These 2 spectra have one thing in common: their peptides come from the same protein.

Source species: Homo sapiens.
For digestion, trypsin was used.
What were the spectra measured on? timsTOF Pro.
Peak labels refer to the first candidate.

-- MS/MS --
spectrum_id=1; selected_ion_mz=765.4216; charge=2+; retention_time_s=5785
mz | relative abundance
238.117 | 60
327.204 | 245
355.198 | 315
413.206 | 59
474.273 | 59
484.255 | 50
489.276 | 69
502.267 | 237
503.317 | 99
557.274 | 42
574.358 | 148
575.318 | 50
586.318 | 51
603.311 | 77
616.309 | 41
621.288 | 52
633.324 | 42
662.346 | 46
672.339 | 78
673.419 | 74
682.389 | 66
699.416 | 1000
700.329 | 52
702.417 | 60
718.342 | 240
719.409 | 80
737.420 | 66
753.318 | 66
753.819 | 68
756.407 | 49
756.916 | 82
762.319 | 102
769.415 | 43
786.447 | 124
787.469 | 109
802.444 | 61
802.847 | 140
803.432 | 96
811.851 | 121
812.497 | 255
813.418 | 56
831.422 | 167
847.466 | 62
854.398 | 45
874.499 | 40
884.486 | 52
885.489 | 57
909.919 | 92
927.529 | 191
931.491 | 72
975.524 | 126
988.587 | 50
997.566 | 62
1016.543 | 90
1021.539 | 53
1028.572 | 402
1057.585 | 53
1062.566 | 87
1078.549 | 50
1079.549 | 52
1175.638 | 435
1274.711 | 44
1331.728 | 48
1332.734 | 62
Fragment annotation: 489.276 (y4); 699.416 (y6 +PI); 812.497 (y7 +I); 927.529 (y8 +D); 1028.572 (y9 +T); 1175.638 (y10 +F); 1274.711 (y11 +V); 1331.728 (y12 +G); 355.198 (b4); 502.267 (b5 +F); 603.311 (b6 +T); 718.342 (b7 +D); 831.422 (b8 +I); 682.389 (y6-NH3); 238.117 (b3-H2O); 484.255 (b5-H2O); 700.329 (b7-H2O); 813.418 (b8-H2O); 327.204 (a4); 474.273 (a5); 575.318 (a6); 803.432 (a8); 756.407 (parent-H2O 2+); 756.916 (parent-NH3 2+); 1332.734 (y12 iso1)
Possible sequences:
* PTGVFTDIPISNIR, 99%

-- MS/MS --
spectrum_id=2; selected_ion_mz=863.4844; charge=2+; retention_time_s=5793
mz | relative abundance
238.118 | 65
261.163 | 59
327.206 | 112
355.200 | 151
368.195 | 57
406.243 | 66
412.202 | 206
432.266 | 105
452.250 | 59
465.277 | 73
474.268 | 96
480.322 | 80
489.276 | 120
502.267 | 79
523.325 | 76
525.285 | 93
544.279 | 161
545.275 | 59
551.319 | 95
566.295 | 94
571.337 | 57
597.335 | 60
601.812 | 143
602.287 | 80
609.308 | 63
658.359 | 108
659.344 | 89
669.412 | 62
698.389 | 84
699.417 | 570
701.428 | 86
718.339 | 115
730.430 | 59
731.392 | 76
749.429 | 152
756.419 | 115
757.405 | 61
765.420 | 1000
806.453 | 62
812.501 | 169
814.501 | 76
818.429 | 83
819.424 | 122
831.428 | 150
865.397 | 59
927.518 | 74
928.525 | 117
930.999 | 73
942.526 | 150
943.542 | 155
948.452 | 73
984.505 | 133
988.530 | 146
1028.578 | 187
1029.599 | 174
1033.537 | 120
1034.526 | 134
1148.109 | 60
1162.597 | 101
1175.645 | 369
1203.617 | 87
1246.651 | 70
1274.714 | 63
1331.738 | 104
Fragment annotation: 489.276 (y4); 699.417 (y6 +PI); 812.501 (y7 +I); 927.518 (y8 +D); 1028.578 (y9 +T); 1175.645 (y10 +F); 1274.714 (y11 +V); 1331.738 (y12 +G); 765.420 (y14 2+ +PT); 452.250 (b5); 551.319 (b6 +V); 698.389 (b7 +F); 756.419 (y14-H2O 2+); 806.453 (y15-NH3 2+); 523.325 (a6); 355.200 (internal VPTG); 502.267 (internal PTGVF)
Possible sequences:
* PVPTGVFTDIPISNIR, 99%

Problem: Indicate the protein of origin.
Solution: Dihydrolipoyllysine-residue acetyltransferase component of pyruvate dehydrogenase complex, mitochondrial (DLAT, P10515).

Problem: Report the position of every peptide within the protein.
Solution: PVPTGVFTDIPISNIR (414-429), PTGVFTDIPISNIR (416-429).

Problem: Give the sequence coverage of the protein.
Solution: Sequence coverage is 2% (16 of 647 residues).